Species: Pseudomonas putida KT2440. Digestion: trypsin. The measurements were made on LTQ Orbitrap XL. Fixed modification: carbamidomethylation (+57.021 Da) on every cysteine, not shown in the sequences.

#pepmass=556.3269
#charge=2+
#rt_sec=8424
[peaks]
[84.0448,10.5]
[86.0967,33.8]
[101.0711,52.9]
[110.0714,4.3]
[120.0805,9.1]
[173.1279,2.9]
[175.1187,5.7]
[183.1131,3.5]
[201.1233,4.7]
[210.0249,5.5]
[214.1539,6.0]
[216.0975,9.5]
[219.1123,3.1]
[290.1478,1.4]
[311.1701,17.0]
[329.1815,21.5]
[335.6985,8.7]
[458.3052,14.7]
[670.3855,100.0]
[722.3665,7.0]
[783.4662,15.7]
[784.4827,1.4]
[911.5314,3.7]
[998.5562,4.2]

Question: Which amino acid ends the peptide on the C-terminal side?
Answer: R = arginine.

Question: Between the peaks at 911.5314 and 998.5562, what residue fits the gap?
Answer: Observed 87.0248, residue mass 87.0320, matched to serine (S).

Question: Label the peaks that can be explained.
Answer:
175.1187,y1
458.3052,y4
670.3855,y6
335.6985,y6^2
783.4662,y7
911.5314,y8
998.5562,y9
201.1233,b2
329.1815,b3
183.1131,b2-H2O
311.1701,b3-H2O
173.1279,a2
216.0975,int(SQ)
84.0448,Imm-Q-NH3
86.0967,Imm-L/I
101.0711,Imm-Q

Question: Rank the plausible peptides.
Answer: LSQLPDVLAR (85%); LSQLPDVIAR (15%)

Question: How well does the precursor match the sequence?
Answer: The m/z calculates to 556.3271, so the error is -0.4 ppm.

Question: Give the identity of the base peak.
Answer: m/z 670.3855: y6, the last 6 residues (PDVLAR), charge 1+.

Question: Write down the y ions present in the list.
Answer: y1, y4, y6, y7, y8 and y9.

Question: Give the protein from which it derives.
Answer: (S)-2-haloacid dehalogenase (had, Q88CF0), residues 220 to 229.